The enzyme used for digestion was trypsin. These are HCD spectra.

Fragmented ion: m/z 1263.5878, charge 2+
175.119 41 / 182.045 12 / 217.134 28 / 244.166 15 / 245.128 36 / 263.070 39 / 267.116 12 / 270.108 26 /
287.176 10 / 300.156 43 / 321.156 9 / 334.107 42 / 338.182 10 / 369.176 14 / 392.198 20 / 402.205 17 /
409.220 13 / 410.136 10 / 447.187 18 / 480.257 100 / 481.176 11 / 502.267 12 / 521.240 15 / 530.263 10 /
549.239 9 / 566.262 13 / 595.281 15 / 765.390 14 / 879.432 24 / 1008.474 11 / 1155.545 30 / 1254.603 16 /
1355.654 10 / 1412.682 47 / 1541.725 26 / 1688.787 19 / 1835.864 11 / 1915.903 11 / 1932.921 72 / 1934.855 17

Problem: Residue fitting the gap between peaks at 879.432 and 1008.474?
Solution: The difference is 129.042, which corresponds to glutamate (E), residue mass 129.043.

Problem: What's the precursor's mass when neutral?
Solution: Computed: 2525.161 Da. Method: (m/z − 1.00728) × 2.

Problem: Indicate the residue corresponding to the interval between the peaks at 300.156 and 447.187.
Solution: Here the gap is 147.031, a match for methionine (M) with oxidation with its residue mass of 147.035.

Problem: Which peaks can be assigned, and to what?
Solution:
* 480.257 = y4
* 1932.921 = y17
* 1412.682 = y13
* 300.156 = b3
* 334.107 = int ADM(ox)
* 175.119 = y1
* 263.070 = int DM(ox)
* 245.128 = int FP
* 1155.545 = y10
* 217.134 = int FP-CO
* 1541.725 = y14
* 879.432 = y8
* 392.198 = int FPF
* 1688.787 = y15
* 447.187 = b4
* 1254.603 = y11
* 595.281 = y5
* 521.240 = int PFFE
* 765.390 = y7
* 409.220 = y3
* 1915.903 = y17-NH3
* 1835.864 = y16
* 1008.474 = y9
* 481.176 = int ADM(ox)F
* 410.136 = int DM(ox)F
* 530.263 = b5-CH4SO
* 338.182 = y2
* 1355.654 = y12
* 321.156 = y2-NH3

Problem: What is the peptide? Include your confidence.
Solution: IADM(ox)FPFFEGTVFENGIDAAYR (99%)

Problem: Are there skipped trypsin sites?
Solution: No, none.

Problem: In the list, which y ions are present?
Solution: y1, y2, y3, y4, y5, y7, y8, y9, y10, y11, y12, y13, y14, y15, y16 and y17.

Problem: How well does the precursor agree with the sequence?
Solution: The calculated m/z comes out at 1263.5859, for an error of +1.5 ppm.